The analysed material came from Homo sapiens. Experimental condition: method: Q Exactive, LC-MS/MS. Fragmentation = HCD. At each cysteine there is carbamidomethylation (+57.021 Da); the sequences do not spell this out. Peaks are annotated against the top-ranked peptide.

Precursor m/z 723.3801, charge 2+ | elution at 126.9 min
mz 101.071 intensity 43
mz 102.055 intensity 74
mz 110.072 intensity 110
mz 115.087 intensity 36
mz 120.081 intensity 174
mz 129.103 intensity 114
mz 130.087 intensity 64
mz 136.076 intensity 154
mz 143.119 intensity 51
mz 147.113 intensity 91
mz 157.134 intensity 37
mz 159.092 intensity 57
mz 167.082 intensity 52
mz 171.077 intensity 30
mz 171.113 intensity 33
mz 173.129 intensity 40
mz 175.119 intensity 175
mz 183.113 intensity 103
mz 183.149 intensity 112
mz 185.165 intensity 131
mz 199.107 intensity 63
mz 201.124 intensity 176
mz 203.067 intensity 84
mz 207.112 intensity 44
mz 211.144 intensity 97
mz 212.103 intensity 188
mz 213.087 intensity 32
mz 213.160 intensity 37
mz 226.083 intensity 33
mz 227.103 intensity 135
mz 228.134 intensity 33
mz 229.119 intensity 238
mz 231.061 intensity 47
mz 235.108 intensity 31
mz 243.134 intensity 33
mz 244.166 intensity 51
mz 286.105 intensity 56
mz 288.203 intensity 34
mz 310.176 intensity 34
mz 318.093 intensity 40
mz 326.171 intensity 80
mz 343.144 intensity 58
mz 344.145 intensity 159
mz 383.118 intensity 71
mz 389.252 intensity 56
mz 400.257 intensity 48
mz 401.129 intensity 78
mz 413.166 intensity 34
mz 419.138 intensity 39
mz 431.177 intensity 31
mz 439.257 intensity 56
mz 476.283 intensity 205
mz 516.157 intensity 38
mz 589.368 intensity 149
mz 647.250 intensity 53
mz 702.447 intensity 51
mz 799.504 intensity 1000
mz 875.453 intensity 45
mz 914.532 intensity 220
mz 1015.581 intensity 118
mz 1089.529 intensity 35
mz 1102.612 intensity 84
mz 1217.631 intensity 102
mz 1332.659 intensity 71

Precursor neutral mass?
It is 1444.746 Da, since (m/z − 1.00728) × 2 gives that value.

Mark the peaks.
y1 = 175.119, PI-CO internal = 183.149, a2 = 201.124, DS internal = 203.067, PI internal = 211.144, DP internal = 213.087, b2 = 229.119, DD internal = 231.061, y2 = 288.203, DDS internal = 318.093, DPI internal = 326.171, b3 = 344.145, y3 = 389.252, y7++ = 400.257, b4-H2O = 413.166, DDST internal = 419.138, b4 = 431.177, DPIL internal = 439.257, y4 = 476.283, y5 = 589.368, b6 = 647.250, y6 = 702.447, y7 = 799.504, y8 = 914.532, y9 = 1015.581, y10 = 1102.612, y11 = 1217.631, y12 = 1332.659

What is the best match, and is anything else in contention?
IDDSTDPILSTIR (prob. 99%)

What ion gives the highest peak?
mz=799.504; ion=y7; description=the last 7 residues (PILSTIR), charge 1+

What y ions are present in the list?
y1, y2, y3, y4, y5, y6, y7, y8, y9, y10, y11 and y12.